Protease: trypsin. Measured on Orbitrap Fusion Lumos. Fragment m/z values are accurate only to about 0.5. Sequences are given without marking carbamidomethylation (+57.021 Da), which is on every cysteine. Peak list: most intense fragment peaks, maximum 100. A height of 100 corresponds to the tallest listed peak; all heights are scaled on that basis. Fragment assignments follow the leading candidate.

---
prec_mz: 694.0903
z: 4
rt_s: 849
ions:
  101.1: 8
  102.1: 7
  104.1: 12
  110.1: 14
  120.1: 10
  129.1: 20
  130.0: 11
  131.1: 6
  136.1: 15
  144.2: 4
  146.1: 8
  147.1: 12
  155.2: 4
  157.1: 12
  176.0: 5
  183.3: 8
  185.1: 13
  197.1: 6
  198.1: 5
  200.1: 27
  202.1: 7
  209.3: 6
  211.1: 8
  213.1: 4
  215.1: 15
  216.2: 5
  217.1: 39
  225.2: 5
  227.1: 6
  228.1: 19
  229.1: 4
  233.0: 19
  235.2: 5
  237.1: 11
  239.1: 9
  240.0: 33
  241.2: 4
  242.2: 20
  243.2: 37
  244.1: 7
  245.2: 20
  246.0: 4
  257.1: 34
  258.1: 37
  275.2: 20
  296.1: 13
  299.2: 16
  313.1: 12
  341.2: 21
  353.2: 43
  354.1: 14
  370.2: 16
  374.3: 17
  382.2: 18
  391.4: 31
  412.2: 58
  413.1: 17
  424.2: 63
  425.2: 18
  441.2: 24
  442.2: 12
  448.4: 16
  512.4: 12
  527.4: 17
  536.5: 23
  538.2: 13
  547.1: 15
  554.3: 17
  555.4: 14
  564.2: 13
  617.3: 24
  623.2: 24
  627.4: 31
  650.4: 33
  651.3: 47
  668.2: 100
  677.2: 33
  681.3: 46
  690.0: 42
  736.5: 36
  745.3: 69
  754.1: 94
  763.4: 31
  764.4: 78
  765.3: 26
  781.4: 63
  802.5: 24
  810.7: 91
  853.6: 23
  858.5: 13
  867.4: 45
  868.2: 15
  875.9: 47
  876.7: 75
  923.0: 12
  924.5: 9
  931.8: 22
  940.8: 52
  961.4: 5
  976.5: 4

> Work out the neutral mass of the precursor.
Result 2772.332 Da; calc: (m/z − 1.00728) × 4.

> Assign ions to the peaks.
668.2 = b6 | 754.1 = y11++ | 810.7 = y12++ | 781.4 = b7 | 412.2 = y3 | 940.8 = y14++ | 875.9 = y13++ | 257.1 = b2 | 627.4 = y14+++ | 763.4 = b7-H2O | 441.2 = b4 | 275.2 = y2 | 554.3 = b5 | 413.1 = y3 13C | 527.4 = y4 | 370.2 = b3 | 136.1 = imm(Y) | 110.1 = imm(H) | 104.1 = imm(M) | 147.1 = y1 | 239.1 = b2-H2O | 101.1 = a1 | 961.4 = y7

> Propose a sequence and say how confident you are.
QQLALNLLEMIQQECYRDDHQK
Certainty: 99%